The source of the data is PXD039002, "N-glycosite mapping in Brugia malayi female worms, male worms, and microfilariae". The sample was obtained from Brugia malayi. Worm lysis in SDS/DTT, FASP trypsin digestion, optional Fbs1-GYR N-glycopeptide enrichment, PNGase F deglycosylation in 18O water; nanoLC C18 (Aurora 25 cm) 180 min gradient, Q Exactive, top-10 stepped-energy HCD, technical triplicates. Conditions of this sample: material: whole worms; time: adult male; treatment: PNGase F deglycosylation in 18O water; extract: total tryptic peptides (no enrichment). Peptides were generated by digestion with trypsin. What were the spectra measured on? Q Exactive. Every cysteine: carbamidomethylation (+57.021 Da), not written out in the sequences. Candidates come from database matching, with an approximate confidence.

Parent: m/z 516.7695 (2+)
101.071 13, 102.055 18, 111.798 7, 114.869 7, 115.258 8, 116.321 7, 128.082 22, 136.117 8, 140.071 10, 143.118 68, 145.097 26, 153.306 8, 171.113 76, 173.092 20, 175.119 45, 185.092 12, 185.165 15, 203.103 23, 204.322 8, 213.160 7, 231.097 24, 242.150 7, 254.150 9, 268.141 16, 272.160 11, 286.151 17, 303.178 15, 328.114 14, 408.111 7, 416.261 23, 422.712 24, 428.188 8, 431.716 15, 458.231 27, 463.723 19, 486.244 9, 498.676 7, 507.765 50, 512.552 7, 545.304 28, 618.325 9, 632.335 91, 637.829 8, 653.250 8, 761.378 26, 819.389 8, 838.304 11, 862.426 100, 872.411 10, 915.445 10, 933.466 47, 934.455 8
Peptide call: VATESELQR (confidence 0.99)
Modifications: none
Chemical formula: C42H73N13O17
Precursor error: -0.3 ppm
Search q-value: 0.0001
Observed mass: 1031.524 Da
Assigned peaks: immonium Q 101.07 | immonium E 102.06 | a2+ 143.12 | internal AT-CO 145.10 | b2+ 171.11 | internal AT 173.09 | y1+ 175.12 | internal TE-CO 203.10 | internal TE 231.10 | internal LQ 242.15 | b3-H2O+ 254.15 | b3+ 272.16 | y2-NH3+ 286.15 | y2+ 303.18 | y3+ 416.26 | y7-H2O++ 422.71 | y7++ 431.72 | y8-H2O++ 458.23 | prec-H2O++ 507.77 | y4+ 545.30 | y5+ 632.34 | y6+ 761.38 | y7+ 862.43 | y8-H2O+ 915.45 | y8+ 933.47